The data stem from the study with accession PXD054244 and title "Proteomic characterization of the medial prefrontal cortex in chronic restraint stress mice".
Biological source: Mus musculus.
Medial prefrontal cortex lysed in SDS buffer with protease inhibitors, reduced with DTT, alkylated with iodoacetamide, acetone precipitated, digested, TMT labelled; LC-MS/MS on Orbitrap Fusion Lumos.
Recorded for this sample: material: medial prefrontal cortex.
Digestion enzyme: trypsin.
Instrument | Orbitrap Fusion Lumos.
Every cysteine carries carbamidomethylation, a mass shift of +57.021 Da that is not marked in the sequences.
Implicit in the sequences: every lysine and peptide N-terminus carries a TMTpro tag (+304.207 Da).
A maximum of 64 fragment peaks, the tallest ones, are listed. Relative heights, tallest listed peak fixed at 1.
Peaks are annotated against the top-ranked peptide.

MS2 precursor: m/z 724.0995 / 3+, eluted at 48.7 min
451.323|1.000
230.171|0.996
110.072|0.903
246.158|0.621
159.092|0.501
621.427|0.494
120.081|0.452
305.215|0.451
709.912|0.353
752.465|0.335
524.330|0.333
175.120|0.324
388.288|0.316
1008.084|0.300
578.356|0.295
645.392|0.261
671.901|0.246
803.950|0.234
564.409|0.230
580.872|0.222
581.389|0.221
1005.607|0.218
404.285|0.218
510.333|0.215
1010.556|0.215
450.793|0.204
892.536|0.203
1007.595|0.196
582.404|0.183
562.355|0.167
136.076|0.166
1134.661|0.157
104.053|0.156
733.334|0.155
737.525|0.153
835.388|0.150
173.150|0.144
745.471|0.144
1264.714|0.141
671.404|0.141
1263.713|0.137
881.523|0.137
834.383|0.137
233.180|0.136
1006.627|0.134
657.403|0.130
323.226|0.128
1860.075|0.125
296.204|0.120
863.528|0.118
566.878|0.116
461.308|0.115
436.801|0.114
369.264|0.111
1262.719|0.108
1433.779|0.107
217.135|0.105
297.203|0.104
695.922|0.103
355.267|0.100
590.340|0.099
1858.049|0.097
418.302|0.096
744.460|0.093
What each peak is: y1 = 451.323, y2 = 564.409, y3 = 621.427, y4 = 752.465, y5 = 881.523, y6 = 1010.556, y9 = 1433.779, b1 = 737.525, b1(2+) = 369.264, b2(2+) = 450.793, b3(2+) = 524.330, b4(2+) = 580.872, b5(2+) = 645.392, b6(2+) = 709.912, b8(2+) = 803.950, Imm-M = 104.053, Imm-F = 120.081, Imm-Y = 136.076, cleaved tag = 305.215
Assignment: KYFLEEMGIK
ID confidence: 0.99
Mods: only the fixed ones
Formula: C83[13C]21H167N15[15N]6O25S
Calculated monoisotopic mass: 2169.2689 Da
Cleavages seen: 9 of 9
Measured neutral mass: 2169.277 Da